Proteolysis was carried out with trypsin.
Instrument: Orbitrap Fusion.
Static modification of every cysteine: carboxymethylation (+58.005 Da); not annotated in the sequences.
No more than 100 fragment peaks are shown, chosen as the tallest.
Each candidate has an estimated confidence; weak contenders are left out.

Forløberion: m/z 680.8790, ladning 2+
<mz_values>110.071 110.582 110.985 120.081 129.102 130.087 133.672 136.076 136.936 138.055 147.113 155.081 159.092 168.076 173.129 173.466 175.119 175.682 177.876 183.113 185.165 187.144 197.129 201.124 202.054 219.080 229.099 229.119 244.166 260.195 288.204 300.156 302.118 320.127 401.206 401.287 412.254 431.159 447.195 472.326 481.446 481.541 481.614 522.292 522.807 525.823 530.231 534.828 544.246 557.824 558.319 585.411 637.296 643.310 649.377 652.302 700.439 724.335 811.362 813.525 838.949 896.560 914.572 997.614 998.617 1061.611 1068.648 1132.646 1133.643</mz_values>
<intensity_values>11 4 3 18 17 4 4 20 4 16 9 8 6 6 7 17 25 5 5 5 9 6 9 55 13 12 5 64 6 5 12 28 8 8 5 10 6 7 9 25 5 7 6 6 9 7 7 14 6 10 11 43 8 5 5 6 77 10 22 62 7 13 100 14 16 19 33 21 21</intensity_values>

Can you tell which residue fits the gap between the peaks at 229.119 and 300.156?
gap=71.037; residue=alanine (A); residue mass=71.037

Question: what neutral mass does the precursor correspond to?
Using (m/z − 1.00728) × 2, the mass is 1359.743 Da.

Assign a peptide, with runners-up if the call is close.
VEAM[+15.9949]TLDLALLR (confidence 0.99)

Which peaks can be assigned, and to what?
| m/z | ion |
|---|---|
| 175.119 | y1 |
| 201.124 | a2 |
| 219.080 | int. AM[+15.9949] |
| 229.119 | b2 |
| 288.204 | y2 |
| 300.156 | b3 |
| 302.118 | int. AM[+15.9949]T-H2O |
| 320.127 | int. AM[+15.9949]T |
| 401.287 | y3 |
| 447.195 | b4 |
| 472.326 | y4 |
| 530.231 | b5-H2O |
| 557.824 | y10-H2O^2 |
| 558.319 | y10-NH3^2 |
| 585.411 | y5 |
| 643.310 | b6-H2O |
| 700.439 | y6 |
| 813.525 | y7 |
| 896.560 | y8-H2O |
| 914.572 | y8 |
| 997.614 | y9-CH4SO |
| 998.617 | y9-CH4SO isotope |
| 1061.611 | y9 |
| 1068.648 | y10-CH4SO |
| 1132.646 | y10 |
| 1133.643 | y10 isotope |

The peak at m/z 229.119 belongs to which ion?
The peak at m/z 229.119 belongs to b2, i.e. the first 2 residues (VE), charge 1+.

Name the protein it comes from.
WW domain-containing oxidoreductase (WWOX, Q9NZC7), residues 177 to 188.

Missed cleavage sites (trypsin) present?
No.